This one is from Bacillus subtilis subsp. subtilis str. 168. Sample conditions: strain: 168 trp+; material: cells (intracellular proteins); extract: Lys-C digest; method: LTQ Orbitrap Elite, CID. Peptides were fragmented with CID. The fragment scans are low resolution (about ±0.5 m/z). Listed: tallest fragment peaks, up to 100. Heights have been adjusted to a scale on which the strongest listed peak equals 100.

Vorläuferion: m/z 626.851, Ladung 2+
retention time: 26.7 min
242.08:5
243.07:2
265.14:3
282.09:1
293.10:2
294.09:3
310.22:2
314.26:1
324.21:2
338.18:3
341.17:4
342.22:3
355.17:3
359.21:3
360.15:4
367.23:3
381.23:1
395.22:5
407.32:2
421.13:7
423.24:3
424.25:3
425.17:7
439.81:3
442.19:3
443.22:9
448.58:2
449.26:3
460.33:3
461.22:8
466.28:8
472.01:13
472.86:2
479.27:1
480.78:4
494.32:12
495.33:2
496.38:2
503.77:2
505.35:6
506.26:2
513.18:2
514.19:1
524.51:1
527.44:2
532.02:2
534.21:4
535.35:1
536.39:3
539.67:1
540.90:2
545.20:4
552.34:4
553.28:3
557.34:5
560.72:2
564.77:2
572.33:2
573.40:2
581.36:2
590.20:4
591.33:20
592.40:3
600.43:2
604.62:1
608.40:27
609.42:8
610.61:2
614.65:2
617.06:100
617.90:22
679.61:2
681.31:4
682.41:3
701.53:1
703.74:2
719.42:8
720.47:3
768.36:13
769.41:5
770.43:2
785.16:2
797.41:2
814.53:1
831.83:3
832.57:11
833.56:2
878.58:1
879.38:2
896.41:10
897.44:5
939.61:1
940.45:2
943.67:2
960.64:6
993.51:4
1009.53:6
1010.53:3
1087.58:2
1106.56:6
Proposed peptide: YEQLKPSFIK, 99%
Mods: none
Molecular formula: C60H93N13O16
Monoisotopic mass: 1251.6863 Da
Share of listed intensity explained: 21%
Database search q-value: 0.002
Source protein: Protein YukE (yukE, C0SP85)
Protein positions: 56-65
Precursor neutral mass: 1251.687 Da
Cleavage: one end was not made by the enzyme
Order not shown by the fragments: Y1-E2, S7-F8
Fragment assignments: 494.32: y4 | 591.33: y5 | 719.42: y6 | 832.57: y7 | 960.64: y8 | 293.10: b2 | 421.13: b3 | 534.21: b4 | 993.51: b8 | 1106.56: b9 | 472.01: y8-H2O 2+ | 265.14: a2 | 495.33: y4 isotope | 535.35: b4 isotope | 592.40: y5 isotope | 720.47: y6 isotope | 833.56: y7 isotope